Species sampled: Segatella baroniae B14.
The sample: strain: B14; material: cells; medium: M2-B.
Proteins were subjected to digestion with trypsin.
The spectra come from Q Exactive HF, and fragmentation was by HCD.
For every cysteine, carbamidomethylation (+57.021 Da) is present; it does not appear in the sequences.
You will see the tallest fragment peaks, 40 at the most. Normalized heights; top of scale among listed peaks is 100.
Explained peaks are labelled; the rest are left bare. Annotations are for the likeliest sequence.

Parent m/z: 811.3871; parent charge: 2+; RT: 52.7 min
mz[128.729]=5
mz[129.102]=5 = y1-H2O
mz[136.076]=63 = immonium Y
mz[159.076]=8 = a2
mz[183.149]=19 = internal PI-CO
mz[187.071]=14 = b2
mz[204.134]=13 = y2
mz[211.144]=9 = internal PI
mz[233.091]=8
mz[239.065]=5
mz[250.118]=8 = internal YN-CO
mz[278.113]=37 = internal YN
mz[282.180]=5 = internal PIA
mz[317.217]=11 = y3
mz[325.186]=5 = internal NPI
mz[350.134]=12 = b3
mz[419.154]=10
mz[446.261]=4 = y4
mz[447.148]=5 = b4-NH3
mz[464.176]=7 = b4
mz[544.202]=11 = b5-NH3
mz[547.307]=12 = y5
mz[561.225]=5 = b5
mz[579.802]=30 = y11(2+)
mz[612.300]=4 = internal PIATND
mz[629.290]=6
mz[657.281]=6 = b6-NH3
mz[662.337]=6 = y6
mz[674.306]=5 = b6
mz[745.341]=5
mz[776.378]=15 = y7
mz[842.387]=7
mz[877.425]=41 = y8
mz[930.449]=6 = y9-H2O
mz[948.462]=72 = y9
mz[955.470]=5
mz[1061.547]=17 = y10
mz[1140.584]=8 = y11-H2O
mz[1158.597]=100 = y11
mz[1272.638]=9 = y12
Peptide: GEYNPIATNDTELGK, probability 99%
PTMs: none; Error: -2.1 ppm; Share of listed intensity explained: 92%; Bonds covered: 12 of 14; Source protein: OmpA family protein (PBR_0350, D8DY01); Neutral mass: 1620.760 Da